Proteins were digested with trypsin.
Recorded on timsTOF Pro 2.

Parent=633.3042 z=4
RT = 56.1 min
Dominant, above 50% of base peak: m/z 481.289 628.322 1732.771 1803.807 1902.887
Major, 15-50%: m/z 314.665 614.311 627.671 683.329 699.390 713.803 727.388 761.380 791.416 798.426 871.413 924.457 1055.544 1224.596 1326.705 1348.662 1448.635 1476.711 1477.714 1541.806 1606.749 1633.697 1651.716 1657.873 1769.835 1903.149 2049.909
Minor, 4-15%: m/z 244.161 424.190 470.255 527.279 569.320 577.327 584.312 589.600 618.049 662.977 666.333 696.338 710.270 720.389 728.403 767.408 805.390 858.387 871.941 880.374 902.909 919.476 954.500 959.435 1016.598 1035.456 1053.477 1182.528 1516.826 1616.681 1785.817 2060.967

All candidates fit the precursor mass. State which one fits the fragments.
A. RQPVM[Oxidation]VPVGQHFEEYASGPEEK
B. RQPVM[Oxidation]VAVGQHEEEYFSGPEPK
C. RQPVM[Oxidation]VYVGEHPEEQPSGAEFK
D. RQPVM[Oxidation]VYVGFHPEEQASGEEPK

Answer: B

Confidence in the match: 0.99
Peak labels: y(2) +PK 244.16, y(4) +PE 470.26, y(5) +G 527.28, y(6) +S 614.31, y(7) +F 761.38, y(8) +Y 924.46, y(9) +E 1053.48, y(10) +E 1182.53, y(12) +HE 1448.64, y(14) +GQ 1633.70, y(15) +V 1732.77, y(16) +A 1803.81, y(17) +V 1902.89, y(18) +M[Oxidation] 2049.91, b(4) 481.29, b(5) +M[Oxidation] 628.32, b(5)++ 314.67, b(6) +V 727.39, b(7) +A 798.43, b(9) +VG 954.50, b(12) +QHE 1348.66, b(13) +E 1477.71, b(14) +E 1606.75, b(15) +Y 1769.84, b(18) +FSG 2060.97, y(9)-H2O 1035.46, y(14)-NH3 1616.68, y(15)-NH3++ 858.39, y(16)-H2O 1785.82, b(12)-NH3++ 666.33, a(6) 699.39